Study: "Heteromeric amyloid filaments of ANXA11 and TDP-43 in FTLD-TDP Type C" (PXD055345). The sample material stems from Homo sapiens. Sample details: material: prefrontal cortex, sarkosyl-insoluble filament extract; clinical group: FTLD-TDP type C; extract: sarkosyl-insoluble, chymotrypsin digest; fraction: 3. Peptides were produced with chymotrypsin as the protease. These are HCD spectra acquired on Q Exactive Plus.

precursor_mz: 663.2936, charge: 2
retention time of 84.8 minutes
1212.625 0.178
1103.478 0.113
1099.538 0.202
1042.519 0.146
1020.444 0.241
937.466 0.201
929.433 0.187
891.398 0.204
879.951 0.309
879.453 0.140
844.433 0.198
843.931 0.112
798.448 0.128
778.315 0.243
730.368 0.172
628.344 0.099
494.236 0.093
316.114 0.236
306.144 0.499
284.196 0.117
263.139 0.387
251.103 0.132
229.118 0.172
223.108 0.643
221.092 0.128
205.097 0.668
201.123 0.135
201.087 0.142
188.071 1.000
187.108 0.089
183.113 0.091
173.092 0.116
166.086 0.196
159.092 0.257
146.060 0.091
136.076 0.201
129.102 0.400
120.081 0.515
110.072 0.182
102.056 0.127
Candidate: SYFEHNLETW (near certain)
Calculated mass: 1324.5724 Da
Precursor error: +0.2 ppm
Explained intensity: 43%
Organism: Homo sapiens
Identified fragments:
Imm-E 102.056
Imm-H 110.072
Imm-F 120.081
Imm-Y 136.076
Imm-W 159.092
y1 205.097
a2 223.108
b2 251.103
y2 306.144
internal EHNL 494.236
b6 778.315
b7 891.398
b8 1020.444
b9-H2O 1103.478